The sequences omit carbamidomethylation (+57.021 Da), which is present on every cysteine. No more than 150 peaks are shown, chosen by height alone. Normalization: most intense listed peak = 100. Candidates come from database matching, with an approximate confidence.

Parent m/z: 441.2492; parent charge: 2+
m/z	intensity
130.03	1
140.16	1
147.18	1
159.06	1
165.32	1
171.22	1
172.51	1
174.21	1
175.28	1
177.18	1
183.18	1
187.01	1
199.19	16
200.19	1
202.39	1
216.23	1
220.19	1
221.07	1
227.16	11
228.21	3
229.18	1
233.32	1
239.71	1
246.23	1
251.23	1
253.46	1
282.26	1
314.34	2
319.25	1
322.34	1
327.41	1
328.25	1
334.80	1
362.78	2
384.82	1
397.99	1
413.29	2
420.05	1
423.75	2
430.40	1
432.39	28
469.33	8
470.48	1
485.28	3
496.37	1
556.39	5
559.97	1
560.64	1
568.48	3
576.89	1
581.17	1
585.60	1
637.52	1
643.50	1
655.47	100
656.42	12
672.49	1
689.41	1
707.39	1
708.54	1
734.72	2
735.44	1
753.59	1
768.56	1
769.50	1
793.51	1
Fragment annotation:
- 469.33: y3 +FM(+15.99)R
- 568.48: y4 +V
- 655.47: y5 +S
- 227.16: b2 +LI
- 199.19: a2
- 432.39: p-H2O++
- 470.48: y3 M+1
- 656.42: y5 M+1
First choice: LISVFM(+15.99)R, probability 99%
Chemical formula: C40H68N10O10S; Calculated monoisotopic mass: 880.4841 Da; Mass error: -0.2 ppm; Backbone bonds with an ion: 3 of 6; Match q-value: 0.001; Source protein: Transformation/transcription domain-associated protein (TRRAP, Q9Y4A5); Species: Homo sapiens; Observed mass: 880.484 Da; Residues whose order the peaks leave open: F5-R7

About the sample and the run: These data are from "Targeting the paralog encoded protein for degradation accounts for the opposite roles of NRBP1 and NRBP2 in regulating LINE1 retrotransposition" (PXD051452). The sample was taken from Homo sapiens. The sample: strain: MCF-7; material: cells; extract: immunoprecipitate, in-gel trypsin digest. Protease used: trypsin. Fragments were measured at unit resolution, so match them within 0.5 m/z.